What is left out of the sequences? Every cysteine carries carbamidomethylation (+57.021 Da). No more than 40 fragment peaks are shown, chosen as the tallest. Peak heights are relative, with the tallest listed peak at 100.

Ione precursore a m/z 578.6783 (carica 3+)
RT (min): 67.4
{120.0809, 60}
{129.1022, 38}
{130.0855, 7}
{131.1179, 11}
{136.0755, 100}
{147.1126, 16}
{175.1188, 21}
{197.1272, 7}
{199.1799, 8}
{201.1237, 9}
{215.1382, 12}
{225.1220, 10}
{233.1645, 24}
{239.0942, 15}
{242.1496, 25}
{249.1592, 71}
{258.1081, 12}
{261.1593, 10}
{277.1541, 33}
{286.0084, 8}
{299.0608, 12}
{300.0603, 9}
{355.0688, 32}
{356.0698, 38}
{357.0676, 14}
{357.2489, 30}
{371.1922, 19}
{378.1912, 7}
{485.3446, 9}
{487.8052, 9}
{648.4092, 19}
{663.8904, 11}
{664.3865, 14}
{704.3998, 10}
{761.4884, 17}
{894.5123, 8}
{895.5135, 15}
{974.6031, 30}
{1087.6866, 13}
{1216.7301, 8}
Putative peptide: YLLQEIGGVIYKPLK (0.99)
Mods: none | Elemental formula: C84H136N18O21 | Calculated monoisotopic mass: 1733.0127 Da | Error: +0.2 ppm | Share of listed intensity explained: 59% | Cleavages seen: 9 of 14 | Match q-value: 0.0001
Marked peaks:
136.0755 → Y immonium
249.1592 → a2
129.1022 → y1-H2O
277.1541 → b2
974.6031 → y9
357.2489 → y3
242.1496 → int. LQ
371.1922 → int. LQE
648.4092 → y5
761.4884 → y6
147.1126 → y1
664.3865 → y12-NH3++
1087.6866 → y10
258.1081 → int. QE
663.8904 → y12-H2O++
487.8052 → y9++
485.3446 → y4
1216.7301 → y11
130.0855 → y1-NH3

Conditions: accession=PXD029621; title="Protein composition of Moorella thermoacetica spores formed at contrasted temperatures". Species: Moorella thermoacetica ATCC 39073. Peptides were produced with trypsin as the protease. These are HCD spectra acquired on Exactive Plus.